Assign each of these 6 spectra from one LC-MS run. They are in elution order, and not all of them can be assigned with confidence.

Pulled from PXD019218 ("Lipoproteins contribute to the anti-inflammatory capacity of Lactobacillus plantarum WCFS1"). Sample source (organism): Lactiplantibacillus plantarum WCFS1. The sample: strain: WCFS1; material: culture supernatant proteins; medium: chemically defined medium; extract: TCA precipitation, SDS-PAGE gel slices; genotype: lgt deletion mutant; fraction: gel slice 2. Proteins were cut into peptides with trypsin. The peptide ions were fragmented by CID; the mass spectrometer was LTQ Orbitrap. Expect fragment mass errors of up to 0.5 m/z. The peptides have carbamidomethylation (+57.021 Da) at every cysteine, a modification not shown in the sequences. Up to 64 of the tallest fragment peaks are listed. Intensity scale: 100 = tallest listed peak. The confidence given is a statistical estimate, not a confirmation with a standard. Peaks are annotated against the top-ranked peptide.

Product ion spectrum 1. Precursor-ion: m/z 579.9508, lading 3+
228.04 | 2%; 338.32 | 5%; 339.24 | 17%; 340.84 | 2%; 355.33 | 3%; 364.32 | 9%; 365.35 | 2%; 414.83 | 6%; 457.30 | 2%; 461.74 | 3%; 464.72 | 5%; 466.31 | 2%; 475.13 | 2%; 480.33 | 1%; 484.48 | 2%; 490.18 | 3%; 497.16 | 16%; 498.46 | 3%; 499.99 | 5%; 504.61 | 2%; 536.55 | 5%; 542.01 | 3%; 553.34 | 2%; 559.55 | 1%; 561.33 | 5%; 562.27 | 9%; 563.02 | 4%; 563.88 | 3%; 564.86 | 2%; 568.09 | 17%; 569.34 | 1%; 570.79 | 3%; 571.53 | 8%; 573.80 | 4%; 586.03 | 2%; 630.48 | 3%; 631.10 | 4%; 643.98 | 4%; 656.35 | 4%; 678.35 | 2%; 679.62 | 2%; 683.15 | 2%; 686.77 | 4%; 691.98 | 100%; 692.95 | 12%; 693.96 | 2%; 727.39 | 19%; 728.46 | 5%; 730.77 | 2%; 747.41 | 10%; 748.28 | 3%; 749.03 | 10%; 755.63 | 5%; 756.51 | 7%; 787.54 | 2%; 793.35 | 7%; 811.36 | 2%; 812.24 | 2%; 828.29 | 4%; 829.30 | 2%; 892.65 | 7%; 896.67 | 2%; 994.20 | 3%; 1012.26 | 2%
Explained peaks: 630.48 [y6], 727.39 [y7], 364.32 [y7 2+], 828.29 [y8], 414.83 [y8 2+], 586.03 [y11 2+], 691.98 [y13 2+], 568.09 [b5], 339.24 [b3-NH3], 793.35 [b7-H2O], 497.16 [b9-H2O 2+], 728.46 [y7 iso1], 829.30 [y8 iso1]
Match: QVQPDQDVTPTSGTHK (0.90)

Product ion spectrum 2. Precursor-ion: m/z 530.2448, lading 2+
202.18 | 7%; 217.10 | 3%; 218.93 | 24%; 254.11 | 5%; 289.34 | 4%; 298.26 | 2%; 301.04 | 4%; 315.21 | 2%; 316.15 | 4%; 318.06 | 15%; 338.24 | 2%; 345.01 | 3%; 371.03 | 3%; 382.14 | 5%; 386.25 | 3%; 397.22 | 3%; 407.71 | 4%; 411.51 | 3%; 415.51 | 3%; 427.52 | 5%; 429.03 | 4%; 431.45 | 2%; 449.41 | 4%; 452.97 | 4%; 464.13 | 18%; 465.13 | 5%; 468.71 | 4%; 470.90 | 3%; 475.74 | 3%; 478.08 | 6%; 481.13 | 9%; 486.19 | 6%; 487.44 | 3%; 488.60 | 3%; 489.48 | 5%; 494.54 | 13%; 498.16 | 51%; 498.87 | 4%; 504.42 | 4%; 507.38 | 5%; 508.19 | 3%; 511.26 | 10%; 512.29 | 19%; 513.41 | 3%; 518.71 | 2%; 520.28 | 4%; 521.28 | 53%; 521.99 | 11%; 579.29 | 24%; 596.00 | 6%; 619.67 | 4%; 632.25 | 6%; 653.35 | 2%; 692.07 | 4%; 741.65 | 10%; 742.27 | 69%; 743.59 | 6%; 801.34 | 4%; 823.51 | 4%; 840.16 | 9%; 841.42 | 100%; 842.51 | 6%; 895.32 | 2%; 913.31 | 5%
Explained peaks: 464.13 [y4], 579.29 [y5], 742.27 [y6], 841.42 [y7], 494.54 [y8 2+], 218.93 [b2], 318.06 [b3], 481.13 [b4], 913.31 [b8], 895.32 [b8-H2O], 521.28 [p-H2O 2+], 521.99 [p-NH3 2+], 465.13 [y4 iso1], 842.51 [y7 iso1]
Match: AM[Oxidation]VYN[Deamidated]GPYK (0.99)

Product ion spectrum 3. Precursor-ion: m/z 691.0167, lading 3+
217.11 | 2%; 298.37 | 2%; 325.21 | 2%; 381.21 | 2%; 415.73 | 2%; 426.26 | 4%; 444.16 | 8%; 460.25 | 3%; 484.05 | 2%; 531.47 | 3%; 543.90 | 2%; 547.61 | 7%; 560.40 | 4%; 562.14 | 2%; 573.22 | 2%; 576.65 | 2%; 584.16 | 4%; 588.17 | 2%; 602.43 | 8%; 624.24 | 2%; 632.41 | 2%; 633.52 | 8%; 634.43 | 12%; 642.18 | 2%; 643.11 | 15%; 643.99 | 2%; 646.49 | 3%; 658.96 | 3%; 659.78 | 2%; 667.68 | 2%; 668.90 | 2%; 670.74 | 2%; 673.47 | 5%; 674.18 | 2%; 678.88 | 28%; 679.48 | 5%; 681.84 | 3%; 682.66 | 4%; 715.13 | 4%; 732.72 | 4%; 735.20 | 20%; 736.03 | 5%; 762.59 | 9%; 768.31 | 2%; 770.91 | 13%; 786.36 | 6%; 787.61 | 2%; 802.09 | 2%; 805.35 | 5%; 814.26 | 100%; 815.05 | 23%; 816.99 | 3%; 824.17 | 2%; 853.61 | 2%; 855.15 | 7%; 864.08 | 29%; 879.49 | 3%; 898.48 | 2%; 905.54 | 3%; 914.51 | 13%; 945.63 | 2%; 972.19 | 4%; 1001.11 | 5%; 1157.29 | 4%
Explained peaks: 460.25 [y4], 646.49 [y6], 543.90 [y10 2+], 678.88 [y13 2+], 735.20 [y14 2+], 770.91 [y15 2+], 814.26 [y16 2+], 864.08 [y17 2+], 972.19 [y19 2+], 444.16 [b5], 531.47 [b6], 602.43 [b7], 786.36 [b9], 634.43 [y12-H2O 2+], 426.26 [b5-H2O], 914.51 [b10 or y18 2+]
Match: AGDTVSAIAQAHN[Deamidated]TSVSAIEK (0.50); else AGDTVSAIAQ[Deamidated]AHNTSVSAIEK (0.40)

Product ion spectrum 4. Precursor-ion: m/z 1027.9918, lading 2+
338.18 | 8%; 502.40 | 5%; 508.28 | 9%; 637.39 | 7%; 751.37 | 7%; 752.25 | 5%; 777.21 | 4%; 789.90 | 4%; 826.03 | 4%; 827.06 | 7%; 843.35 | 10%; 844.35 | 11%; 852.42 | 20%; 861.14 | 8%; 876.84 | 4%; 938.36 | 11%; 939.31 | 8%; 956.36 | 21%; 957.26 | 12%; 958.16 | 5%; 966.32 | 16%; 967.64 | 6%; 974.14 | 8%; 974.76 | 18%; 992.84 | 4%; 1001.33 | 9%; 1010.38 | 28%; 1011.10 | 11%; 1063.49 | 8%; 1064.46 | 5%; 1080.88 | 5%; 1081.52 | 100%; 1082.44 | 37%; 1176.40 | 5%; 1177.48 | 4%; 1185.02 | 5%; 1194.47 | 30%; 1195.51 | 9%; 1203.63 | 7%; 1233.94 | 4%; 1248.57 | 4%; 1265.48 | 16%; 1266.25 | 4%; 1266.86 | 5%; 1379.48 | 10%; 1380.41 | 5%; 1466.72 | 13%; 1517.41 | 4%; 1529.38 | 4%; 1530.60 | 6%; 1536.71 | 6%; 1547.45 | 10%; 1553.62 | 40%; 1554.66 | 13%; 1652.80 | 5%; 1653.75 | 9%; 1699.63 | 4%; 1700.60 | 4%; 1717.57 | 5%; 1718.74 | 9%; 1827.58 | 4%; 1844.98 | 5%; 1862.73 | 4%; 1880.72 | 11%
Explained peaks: 338.18 [y2], 508.28 [y4], 637.39 [y5], 751.37 [y6], 852.42 [y7], 1081.52 [y9], 1194.47 [y10], 1265.48 [y11], 1379.48 [y12], 1466.72 [y13], 1553.62 [y14], 777.21 [y14 2+], 1652.80 [y15], 827.06 [y15 2+], 502.40 [b5], 861.14 [b9], 974.14 [b10], 1203.63 [b12], 1547.45 [b15], 1717.57 [b17], 1880.72 [b18], 1063.49 [y9-H2O], 1176.40 [y10-H2O], 1248.57 [y11-NH3], 1536.71 [y14-NH3], 843.35 [b9-H2O], 844.35 [b9-NH3], 956.36 [b10-H2O], 1529.38 [b15-H2O], 1530.60 [b15-NH3], 1699.63 [b17-H2O], 1862.73 [b18-H2O], 957.26 [b10-H2O iso1], 1082.44 [y9 iso1], 1195.51 [y10 iso1], 1380.41 [y12 iso1], 1554.66 [y14 iso1]
Match: STDVVSSNALNN[Deamidated]TNEGLYR (0.55); else STDVVSSNALN[Deamidated]NTNEGLYR (0.40)

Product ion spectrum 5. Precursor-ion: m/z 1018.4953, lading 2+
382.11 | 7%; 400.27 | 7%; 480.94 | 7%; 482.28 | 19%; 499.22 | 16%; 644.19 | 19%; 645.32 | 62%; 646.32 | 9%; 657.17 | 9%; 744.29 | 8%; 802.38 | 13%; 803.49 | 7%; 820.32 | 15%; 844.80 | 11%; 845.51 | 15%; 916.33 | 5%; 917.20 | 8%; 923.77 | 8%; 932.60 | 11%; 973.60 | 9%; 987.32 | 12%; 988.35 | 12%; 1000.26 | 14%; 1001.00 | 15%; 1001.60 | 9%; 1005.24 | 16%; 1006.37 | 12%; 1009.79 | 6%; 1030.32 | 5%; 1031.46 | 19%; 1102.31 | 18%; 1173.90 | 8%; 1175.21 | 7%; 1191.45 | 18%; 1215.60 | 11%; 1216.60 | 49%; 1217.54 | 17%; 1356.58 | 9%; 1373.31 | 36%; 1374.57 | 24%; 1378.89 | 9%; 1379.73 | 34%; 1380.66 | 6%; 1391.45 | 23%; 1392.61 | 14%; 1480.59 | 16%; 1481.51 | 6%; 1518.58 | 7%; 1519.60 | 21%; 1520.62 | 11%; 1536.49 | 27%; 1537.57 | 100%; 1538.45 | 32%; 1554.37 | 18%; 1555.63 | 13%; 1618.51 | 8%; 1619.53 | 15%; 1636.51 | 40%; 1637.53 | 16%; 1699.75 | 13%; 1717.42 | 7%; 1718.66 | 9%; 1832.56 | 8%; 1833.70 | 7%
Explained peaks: 645.32 [y5], 744.29 [y6], 845.51 [y7], 1031.46 [y9], 1102.31 [y10], 1216.60 [y11], 1379.73 [y12], 1480.59 [y13], 1537.57 [y14], 1636.51 [y15], 932.60 [y17 2+], 400.27 [b4], 499.22 [b5], 657.17 [b7], 820.32 [b8], 1005.24 [b10], 1191.45 [b12], 1391.45 [b14], 1832.56 [b17], 1519.60 [y14-H2O], 1618.51 [y15-H2O], 1718.66 [y16-NH3], 382.11 [b4-H2O], 802.38 [b8-H2O], 916.33 [b9-H2O], 987.32 [b10-H2O], 1374.57 [b14-NH3], 1699.75 [b16-H2O], 482.28 [y4 or b5-NH3], 646.32 [y5 iso1], 1006.37 [b10 iso1], 1217.54 [y11 iso1], 1380.66 [y12 iso1], 1392.61 [b14 iso1], 1481.51 [y13 iso1], 1520.62 [y14-H2O iso1], 1538.45 [y14 iso1], 1637.53 [y15 iso1], 1833.70 [b17 iso1]
Match: TAQVVGTYNAGETVYYN[Deamidated]GK (0.95)

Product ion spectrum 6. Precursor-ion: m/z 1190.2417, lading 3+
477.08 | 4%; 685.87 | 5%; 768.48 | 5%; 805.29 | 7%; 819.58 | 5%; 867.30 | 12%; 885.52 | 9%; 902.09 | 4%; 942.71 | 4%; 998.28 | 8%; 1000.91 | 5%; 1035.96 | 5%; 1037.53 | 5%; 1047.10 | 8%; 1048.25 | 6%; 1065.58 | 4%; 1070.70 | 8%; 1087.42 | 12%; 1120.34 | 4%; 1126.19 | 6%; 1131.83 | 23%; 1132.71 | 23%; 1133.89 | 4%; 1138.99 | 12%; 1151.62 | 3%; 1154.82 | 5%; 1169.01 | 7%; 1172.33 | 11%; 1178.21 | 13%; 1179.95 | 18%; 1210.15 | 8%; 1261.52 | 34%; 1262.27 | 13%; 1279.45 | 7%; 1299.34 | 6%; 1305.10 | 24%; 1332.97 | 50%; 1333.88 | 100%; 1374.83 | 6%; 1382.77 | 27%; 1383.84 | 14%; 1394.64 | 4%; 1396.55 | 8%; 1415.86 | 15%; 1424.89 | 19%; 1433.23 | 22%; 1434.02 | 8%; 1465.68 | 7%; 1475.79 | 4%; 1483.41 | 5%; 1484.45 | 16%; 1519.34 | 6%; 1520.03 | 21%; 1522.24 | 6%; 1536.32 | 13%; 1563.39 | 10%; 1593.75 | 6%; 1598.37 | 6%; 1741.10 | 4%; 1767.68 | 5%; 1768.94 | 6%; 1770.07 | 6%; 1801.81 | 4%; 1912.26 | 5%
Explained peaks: 1475.79 [y13], 1801.81 [y15], 1087.42 [y19 2+], 1179.95 [y21 2+], 1261.52 [y22 2+], 1305.10 [y23 2+], 1333.88 [y24 2+], 1484.45 [y27 2+], 1520.03 [y28 2+], 1563.39 [y29 2+], 1767.68 [b19], 885.52 [b10-H2O], 1424.89 [b29-H2O 2+ or y26-H2O 2+]
Match: SSPATSATTVGSYNAGDTVYYN[Deamidated]GKVTTNGQTWLR (0.55); else SSPATSATTVGSYNAGDTVYYNGKVTTN[Deamidated]GQTWLR (0.10); else SSPATSATTVGSYN[Deamidated]AGDTVYYNGKVTTNGQTWLR (0.10); else another sequence or form (0.25)